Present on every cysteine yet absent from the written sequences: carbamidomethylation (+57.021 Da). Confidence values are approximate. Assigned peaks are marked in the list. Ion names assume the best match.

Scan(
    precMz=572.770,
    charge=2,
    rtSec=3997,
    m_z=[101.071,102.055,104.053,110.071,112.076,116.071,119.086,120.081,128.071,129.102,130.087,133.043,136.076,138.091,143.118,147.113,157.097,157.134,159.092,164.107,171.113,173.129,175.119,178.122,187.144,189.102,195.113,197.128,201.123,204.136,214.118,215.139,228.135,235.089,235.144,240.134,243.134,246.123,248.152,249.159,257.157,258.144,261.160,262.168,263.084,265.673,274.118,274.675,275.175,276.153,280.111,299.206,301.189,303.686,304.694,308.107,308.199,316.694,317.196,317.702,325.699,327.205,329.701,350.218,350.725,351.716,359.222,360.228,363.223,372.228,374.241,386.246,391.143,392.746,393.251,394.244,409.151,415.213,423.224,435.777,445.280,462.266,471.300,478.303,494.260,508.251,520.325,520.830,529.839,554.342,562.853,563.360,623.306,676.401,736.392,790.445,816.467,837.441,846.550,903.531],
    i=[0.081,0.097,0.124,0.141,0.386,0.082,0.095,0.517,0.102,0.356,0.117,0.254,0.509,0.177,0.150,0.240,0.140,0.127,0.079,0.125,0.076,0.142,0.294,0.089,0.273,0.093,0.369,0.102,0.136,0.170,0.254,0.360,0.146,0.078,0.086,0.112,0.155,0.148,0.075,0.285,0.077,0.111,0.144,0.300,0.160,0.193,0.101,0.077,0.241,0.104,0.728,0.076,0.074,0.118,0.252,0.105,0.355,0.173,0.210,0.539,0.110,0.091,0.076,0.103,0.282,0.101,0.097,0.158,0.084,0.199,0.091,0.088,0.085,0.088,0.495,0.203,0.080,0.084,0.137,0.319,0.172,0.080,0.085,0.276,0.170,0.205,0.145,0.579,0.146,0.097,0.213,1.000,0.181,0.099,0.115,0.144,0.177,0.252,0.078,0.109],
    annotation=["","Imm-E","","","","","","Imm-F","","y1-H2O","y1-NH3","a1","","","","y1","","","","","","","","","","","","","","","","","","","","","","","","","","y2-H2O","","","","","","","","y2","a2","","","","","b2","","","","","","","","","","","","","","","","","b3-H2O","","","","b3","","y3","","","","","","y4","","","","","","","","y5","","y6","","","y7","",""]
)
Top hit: CFTIEAFEK
Match confidence: secure
Competing matches: none
PTMs: only the fixed ones
Elemental formula: C52H77N11O16S
Matched intensity: 19%
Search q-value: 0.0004

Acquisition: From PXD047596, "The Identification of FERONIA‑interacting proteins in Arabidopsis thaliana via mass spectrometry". This sample is of Arabidopsis thaliana origin. Protein digestion was performed with trypsin. Fragmentation: HCD; instrument: Q Exactive HF-X.